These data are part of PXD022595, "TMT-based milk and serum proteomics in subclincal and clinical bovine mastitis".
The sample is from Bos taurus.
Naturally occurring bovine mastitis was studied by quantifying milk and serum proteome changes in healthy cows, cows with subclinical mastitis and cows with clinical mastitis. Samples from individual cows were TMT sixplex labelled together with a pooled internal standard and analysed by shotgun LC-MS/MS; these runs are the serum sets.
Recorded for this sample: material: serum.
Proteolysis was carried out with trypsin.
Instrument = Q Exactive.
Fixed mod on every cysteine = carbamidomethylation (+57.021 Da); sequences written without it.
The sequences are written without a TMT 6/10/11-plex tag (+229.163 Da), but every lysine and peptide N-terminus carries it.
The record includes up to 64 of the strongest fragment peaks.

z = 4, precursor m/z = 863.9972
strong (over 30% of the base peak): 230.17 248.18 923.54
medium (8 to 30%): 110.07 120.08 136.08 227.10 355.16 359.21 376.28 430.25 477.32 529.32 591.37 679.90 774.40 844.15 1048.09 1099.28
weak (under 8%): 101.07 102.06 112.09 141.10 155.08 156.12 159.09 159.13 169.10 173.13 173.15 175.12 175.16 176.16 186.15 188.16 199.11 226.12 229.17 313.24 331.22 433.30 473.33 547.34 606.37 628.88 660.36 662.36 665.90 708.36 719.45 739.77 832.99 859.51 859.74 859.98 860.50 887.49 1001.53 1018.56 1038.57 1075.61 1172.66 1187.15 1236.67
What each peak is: Imm-E (102.06) | Imm-F (120.08) | intact tag (230.17) | a1 (331.22) | b1 (359.21) | y1 (376.28) | b2 (430.25) | y2 (477.32) | b3 (529.32) | b4 (660.36) | b8++ (679.90) | y4 (719.45) | b14+++ (739.77) | b5 (774.40) | b17+++ (844.15) | precursor-NH3++++ (859.74) | precursor-NH3++++ M+1 (859.98) | b6 (887.49) | y6 (923.54) | b7 (1001.53) | y7 (1038.57) | y15++ (1048.09) | y9 (1236.67)
First choice: EAVMNINKPGSLFKPTN(deam)GFLETK
Match confidence: secure
Elemental formula: C146[13C]16H262N32[15N]4O43S; Precursor mass error: +1.1 ppm; Intensity explained: 54%; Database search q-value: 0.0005; Protein match: Vitamin K-dependent protein S (PROS1, P07224); Taxon: Bos taurus; Measured neutral mass: 3451.960 Da; Order not fixed by the main ion series: P9-K14, P15-T16, G18-F19, L20-E21